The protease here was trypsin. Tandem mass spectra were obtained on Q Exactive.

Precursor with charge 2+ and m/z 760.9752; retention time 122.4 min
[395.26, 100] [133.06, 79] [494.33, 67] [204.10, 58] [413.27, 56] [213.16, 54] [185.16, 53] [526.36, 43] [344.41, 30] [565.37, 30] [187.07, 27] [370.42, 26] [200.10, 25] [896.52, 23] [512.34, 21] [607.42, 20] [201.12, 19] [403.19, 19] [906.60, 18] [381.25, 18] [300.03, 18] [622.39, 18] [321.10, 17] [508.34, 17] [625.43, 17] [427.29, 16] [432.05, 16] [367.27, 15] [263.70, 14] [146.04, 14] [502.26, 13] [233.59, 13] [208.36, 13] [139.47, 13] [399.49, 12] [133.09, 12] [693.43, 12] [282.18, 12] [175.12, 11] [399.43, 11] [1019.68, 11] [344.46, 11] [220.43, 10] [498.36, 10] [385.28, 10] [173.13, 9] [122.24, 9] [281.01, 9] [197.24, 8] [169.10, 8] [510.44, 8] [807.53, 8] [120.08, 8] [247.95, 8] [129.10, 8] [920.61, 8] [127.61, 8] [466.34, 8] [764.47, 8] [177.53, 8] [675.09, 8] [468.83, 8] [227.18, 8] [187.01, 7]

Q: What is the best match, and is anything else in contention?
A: VLSLLVPALLVAGAAN (very strong)

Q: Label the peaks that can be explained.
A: 133.06 (y1) | 204.10 (y2) | 403.19 (y5) | 502.26 (y6) | 896.52 (y10) | 213.16 (b2) | 413.27 (b4) | 526.36 (b5) | 625.43 (b6) | 906.60 (b9) | 1019.68 (b10) | 187.07 (y2-NH3) | 282.18 (b3-H2O) | 395.26 (b4-H2O) | 508.34 (b5-H2O) | 607.42 (b6-H2O) | 185.16 (a2) | 385.28 (a4) | 498.36 (a5) | 169.10 (int PA) | 173.13 (int LS-CO) | 200.10 (int AGA) | 201.12 (int LS) | 227.18 (int LL) | 381.25 (int LVPA) | 427.29 (int LSLL) | 494.33 (int PALLV) | 565.37 (int PALLVA)